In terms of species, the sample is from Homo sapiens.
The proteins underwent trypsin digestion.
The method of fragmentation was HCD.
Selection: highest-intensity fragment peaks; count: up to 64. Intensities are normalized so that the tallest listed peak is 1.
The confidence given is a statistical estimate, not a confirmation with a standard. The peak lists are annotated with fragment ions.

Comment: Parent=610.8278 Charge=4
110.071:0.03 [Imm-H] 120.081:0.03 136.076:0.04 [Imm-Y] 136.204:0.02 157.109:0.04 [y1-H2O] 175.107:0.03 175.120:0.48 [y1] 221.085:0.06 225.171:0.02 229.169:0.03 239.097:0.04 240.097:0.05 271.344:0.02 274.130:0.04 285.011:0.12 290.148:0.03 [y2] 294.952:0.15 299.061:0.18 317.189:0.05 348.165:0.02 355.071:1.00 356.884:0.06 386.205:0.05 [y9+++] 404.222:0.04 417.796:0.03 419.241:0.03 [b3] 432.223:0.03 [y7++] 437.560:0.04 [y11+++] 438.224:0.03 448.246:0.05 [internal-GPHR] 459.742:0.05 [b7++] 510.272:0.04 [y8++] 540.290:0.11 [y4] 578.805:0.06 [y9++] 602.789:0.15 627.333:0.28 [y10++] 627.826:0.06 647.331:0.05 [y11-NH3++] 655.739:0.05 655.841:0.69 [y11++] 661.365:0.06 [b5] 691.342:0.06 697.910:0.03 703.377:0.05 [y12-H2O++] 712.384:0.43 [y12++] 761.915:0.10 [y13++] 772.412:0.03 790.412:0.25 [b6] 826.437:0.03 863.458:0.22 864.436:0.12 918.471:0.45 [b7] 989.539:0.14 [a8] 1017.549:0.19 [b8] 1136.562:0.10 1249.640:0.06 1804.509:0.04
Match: VYREIEQVIGPHRPPELHDR
P(correct): 0.99
Modifications: none
Formula: C108H170N34O31
Taxon: Homo sapiens